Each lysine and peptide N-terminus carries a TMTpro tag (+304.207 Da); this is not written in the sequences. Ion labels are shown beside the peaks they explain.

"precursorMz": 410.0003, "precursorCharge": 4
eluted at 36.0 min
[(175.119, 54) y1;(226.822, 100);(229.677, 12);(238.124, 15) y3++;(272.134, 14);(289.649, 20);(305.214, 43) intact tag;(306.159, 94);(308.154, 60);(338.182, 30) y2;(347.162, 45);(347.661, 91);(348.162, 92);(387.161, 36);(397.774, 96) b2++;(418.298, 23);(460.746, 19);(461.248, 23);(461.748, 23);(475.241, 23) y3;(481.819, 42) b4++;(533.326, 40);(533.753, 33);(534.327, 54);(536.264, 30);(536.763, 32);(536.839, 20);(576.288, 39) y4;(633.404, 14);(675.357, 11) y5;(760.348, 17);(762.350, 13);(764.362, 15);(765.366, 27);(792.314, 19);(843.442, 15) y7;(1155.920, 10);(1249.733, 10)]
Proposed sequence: GKPAVTHYR
Confidence: 99%
Mods: only the fixed ones; Calculated monoisotopic mass: 1635.9706 Da; Bond coverage: 6 of 8; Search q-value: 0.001; Precursor neutral mass: 1635.972 Da; Peptide ends: one end was not made by the enzyme

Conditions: Peptides were generated by digestion with trypsin. For these measurements the instrument was Orbitrap Fusion Lumos.